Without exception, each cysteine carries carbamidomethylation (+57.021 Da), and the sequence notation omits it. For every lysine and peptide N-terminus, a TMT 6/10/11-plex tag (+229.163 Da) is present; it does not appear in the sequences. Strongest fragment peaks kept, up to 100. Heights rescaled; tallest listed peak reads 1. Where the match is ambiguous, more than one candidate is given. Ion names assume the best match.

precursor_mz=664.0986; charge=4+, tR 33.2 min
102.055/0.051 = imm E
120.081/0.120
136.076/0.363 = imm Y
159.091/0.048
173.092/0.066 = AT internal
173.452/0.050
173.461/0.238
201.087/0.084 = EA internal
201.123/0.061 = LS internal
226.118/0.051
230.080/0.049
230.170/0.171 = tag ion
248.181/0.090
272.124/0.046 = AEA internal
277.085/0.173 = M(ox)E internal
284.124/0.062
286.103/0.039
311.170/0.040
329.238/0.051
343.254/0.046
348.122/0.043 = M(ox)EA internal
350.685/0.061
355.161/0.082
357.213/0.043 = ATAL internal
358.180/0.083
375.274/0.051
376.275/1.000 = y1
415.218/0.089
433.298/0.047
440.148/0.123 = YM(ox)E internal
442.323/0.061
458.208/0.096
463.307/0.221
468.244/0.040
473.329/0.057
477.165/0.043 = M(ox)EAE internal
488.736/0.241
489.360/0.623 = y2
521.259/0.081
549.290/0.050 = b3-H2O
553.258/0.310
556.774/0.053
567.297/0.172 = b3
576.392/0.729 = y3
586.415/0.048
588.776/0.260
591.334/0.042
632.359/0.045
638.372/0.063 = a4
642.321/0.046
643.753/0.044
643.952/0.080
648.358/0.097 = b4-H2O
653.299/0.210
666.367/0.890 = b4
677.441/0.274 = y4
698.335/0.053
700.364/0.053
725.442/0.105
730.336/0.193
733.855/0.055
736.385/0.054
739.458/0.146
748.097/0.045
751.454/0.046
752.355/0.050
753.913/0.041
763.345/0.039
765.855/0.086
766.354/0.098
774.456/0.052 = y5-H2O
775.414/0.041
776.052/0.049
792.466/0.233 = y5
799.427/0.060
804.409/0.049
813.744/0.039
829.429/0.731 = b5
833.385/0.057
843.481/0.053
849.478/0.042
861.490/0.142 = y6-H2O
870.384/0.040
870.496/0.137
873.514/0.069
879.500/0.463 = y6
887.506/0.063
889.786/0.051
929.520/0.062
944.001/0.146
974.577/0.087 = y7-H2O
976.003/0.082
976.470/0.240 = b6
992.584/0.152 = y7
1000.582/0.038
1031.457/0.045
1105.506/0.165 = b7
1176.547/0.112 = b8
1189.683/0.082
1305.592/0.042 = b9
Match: YSSVYM(ox)EAEATALLSDTSLK
P(correct): 99%
Runners-up: none
Precursor mass error: +1.6 ppm | Share of listed intensity explained: 58% | Backbone bonds with an ion: 14 of 19 | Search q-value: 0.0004 | Neutral mass: 2652.365 Da

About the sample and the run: This one is from Homo sapiens. Conditions of this sample: material: sperm from semen; clinical group: normal. Protease for the digest: trypsin. Instrument: Orbitrap Fusion; fragmentation: HCD.